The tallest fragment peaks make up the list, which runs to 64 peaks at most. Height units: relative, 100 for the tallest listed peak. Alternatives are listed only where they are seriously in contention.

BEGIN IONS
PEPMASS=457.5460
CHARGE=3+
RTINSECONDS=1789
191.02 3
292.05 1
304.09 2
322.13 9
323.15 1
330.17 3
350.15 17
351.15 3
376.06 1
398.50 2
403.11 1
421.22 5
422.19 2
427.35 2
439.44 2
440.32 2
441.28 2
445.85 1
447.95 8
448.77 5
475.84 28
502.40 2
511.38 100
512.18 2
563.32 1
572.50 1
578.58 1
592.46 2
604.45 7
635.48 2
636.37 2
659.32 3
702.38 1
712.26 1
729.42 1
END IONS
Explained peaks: 322.13 is a_2+; 330.17 is y_7++; 350.15 is b_2+; 351.15 is b_2+ isotope; 421.22 is b_3+; 422.19 is b_3+ isotope; 475.84 is y_10++; 502.40 is y_11-H2O++; 511.38 is y_11++; 604.45 is y_12++; 659.32 is y_7+
Ranking:
* YWAPGHPAN(+0.98)GSGR, 90%
Modifications: deamidation on N9 | Explained intensity: 79% | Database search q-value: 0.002 | Neutral mass: 1369.616 Da

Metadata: The protease here was trypsin. Fragmentation was carried out by CID, with LTQ Orbitrap Velos as the instrument. Fragment tolerance: 0.5 m/z.